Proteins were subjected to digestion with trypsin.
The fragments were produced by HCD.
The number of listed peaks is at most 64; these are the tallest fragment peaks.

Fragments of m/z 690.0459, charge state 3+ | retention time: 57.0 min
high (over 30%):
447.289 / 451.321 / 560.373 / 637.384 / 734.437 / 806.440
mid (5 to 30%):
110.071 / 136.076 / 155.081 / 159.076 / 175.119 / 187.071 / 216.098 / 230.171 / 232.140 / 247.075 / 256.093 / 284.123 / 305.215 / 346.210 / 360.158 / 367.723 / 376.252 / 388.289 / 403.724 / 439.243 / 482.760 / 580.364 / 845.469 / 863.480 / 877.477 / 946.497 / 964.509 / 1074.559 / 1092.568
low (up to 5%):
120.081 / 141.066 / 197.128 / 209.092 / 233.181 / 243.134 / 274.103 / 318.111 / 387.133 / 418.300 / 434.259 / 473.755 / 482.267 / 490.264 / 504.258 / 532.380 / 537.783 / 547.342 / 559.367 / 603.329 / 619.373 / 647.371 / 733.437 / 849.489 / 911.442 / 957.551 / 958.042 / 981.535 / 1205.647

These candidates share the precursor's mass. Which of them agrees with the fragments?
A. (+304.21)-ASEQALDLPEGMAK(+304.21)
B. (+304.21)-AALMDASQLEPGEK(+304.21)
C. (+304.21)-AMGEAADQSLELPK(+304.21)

B.

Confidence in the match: 0.99
Fragment matches: AS-H2O internal = 141.066, PG internal = 155.081, AS internal = 159.076, DA internal = 187.071, SQ internal = 216.098, LE internal = 243.134, MD internal = 247.075, DAS-H2O internal = 256.093, DAS internal = 274.103, EPG internal = 284.123, tag ion = 305.215, MDA internal = 318.111, LMD internal = 360.158, y4^2 = 367.723, b1 = 376.252, b2 = 447.289, y1 = 451.321, a3 = 532.380, b3 = 560.373, y2 = 580.364, y3-H2O = 619.373, y3 = 637.384, y4 = 734.437, b5 = 806.440, y5-H2O = 845.469, y5 = 863.480, b6 = 877.477, b7-H2O = 946.497, b7 = 964.509, b8-H2O = 1074.559, b8 = 1092.568, b9 = 1205.647